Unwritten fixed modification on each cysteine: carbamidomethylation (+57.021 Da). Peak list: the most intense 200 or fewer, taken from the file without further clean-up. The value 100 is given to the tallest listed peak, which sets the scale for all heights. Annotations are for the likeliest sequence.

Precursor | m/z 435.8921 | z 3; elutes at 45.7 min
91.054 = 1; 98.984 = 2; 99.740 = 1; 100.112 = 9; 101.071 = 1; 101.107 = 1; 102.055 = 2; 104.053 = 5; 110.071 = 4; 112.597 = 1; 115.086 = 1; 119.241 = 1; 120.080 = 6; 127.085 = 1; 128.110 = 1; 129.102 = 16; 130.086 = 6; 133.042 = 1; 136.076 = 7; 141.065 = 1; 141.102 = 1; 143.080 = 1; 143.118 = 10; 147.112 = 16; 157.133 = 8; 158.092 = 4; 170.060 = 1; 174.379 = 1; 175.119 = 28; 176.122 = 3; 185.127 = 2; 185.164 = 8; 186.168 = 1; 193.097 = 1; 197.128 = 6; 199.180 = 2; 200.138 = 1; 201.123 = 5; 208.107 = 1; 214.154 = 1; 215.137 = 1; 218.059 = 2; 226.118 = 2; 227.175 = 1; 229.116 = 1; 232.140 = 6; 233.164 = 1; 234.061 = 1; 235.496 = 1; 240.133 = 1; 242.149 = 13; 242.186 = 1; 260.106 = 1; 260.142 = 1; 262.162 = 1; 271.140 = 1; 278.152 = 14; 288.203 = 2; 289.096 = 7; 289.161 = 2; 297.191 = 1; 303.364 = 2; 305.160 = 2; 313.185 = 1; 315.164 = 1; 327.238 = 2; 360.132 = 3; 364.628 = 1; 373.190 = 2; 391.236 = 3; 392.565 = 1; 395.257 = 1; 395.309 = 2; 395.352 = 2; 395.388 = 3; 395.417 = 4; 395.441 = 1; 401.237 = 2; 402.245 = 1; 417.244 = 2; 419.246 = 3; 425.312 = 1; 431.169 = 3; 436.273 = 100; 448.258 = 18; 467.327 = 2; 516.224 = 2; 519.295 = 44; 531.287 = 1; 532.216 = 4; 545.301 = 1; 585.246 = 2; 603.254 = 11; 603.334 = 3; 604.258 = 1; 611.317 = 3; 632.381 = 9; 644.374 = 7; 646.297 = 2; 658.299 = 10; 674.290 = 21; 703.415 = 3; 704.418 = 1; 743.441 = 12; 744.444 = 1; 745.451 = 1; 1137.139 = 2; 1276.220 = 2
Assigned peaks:
y1 147.112
y2 278.152
y3 391.236
y4 448.258
y5 519.295
y6 632.381
y7 703.415
b5 532.216
b6 603.254
b7 674.290
y1-H2O 129.102
y1-NH3 130.086
y2-H2O 260.142
b2-H2O 226.118
b6-H2O 585.246
a7 646.297
internal IAG 242.149
internal GAAA 271.140
internal CGA 289.096
internal AIAG 313.185
internal CGAA 360.132
internal AGLM 373.190
K immonium 101.107
M immonium 104.053
C(cam) immonium 133.042
b6 isotope 604.258
y7 isotope 704.418
Putative peptide: DKCGAAAIAGLMK
Assignment confidence: 99%
Other candidates: none close
Modified residues: only the fixed ones | Calculated mass: 1304.6581 Da | Backbone bonds with an ion: 8 of 12 | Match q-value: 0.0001 | Neutral mass: 1304.654 Da | Order not shown by the fragments: D1-A5

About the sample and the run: This one is from Schistosoma mansoni. Sample details: material: esophageal fragment of adult worm; time: adult, 45 days after mouse infection. The digest was prepared with trypsin. Measurements were performed with Q Exactive HF as the instrument.